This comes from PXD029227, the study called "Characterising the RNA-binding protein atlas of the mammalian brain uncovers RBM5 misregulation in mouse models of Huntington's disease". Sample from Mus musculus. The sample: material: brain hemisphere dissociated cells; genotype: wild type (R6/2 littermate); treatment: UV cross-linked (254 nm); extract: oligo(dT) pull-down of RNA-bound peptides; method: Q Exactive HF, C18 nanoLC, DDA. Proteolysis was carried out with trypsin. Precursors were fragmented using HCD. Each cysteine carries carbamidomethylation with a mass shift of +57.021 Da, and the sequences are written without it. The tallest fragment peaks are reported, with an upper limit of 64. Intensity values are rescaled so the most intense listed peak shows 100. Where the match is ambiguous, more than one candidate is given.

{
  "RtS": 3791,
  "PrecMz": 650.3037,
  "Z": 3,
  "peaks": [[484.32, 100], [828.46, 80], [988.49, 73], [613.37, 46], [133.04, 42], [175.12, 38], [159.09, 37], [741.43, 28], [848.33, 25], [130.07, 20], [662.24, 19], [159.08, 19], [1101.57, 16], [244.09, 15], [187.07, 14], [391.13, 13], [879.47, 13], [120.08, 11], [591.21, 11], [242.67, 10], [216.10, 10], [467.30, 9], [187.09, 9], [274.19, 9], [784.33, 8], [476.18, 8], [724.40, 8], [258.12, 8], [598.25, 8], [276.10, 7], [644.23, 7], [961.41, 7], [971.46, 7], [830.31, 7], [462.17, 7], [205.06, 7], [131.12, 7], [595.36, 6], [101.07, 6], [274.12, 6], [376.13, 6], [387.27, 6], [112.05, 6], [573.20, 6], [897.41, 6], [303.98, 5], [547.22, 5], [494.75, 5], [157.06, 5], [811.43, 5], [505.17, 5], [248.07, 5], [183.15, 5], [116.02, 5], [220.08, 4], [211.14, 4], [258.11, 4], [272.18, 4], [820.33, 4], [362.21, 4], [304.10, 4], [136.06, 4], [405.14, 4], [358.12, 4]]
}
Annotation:
175.12 y1 +R
274.19 y2 +V
387.27 y3 +L
484.32 y4 +P
242.67 y4^2
613.37 y5 +E
741.43 y6 +Q
828.46 y7 +S
988.49 y8 +C
494.75 y8^2
1101.57 y9 +L
187.07 b2 +DA
244.09 b3 +G
391.13 b4 +M[Oxidation]
462.17 b5 +A
591.21 b6 +E
662.24 b7 +A
848.33 b8 +W
961.41 b9 +L
467.30 y4-NH3
595.36 y5-H2O
724.40 y6-NH3
362.21 y6-H2O^2
811.43 y7-NH3
971.46 y8-NH3
573.20 b6-H2O
598.25 b7-CH4SO
644.23 b7-H2O
784.33 b8-CH4SO
830.31 b8-H2O
897.41 b9-CH4SO
159.08 a2
216.10 a3
820.33 a8
183.15 internal-PL-CO
205.06 internal-GM[Oxidation]
211.14 internal-PL
220.08 internal-CS-CO
248.07 internal-CS
258.11 internal-QE
258.12 internal-AW
274.12 internal-LC
276.10 internal-AGM[Oxidation]
358.12 internal-CSQ-H2O
376.13 internal-CSQ
405.14 internal-GM[Oxidation]AE
505.17 internal-CSQE
101.07 Q immonium
133.04 C(cam) immonium
159.09 W immonium
Best match: DAGM[Oxidation]AEAWLCSQEPLVR
Confidence in the match: near certain
Matched intensity: 88% | Bond coverage: 15 of 16 | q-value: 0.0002 | Source protein: Spectrin beta chain (Sptbn2, Q68FG2) | Residues: 2021-2037 | Organism: Mus musculus | Observed mass: 1947.889 Da